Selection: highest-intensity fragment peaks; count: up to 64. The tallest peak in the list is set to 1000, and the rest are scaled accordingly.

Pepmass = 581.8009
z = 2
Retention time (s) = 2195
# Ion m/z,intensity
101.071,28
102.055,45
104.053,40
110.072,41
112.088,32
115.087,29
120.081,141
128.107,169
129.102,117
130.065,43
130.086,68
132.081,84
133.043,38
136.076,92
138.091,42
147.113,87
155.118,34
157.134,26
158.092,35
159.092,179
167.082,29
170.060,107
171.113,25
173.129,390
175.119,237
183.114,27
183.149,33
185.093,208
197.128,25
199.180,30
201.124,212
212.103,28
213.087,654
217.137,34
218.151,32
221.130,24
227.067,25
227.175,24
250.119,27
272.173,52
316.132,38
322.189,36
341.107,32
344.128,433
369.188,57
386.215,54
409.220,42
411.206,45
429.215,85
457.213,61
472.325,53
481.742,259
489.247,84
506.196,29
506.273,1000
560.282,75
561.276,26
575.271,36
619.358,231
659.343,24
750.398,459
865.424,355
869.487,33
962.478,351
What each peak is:
175.119 y1 +R
322.189 y2 +F
409.220 y3 +S
506.273 y4 +P
619.358 y5 +L
750.398 y6 +M
865.424 y7 +D
962.478 y8 +P
481.742 y8 2+
201.124 b2 +VT
158.092 y1-NH3
489.247 y4-NH3
183.114 b2-H2O
173.129 a2
167.082 internal PS-H2O
185.093 internal PS
213.087 internal PD
344.128 internal PDM
429.215 internal MLPS
457.213 internal PDML
104.053 imm(M)
112.088 imm(R-NH3)
120.081 imm(F)
Hits:
1. VTPDMLPSFR 99%
Formula: C52H83N13O15S; Calculated monoisotopic mass: 1161.5852 Da; Error: +1.7 ppm; Explained intensity: 72%; Bonds covered: 8 of 9; Organism: Salmo salar

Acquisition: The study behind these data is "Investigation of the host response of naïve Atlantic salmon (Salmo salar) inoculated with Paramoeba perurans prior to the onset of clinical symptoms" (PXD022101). Sample source (organism): Salmo salar. Sample details: material: blood serum. The sample was digested using trypsin. MS/MS on Q Exactive, fragmentation by HCD.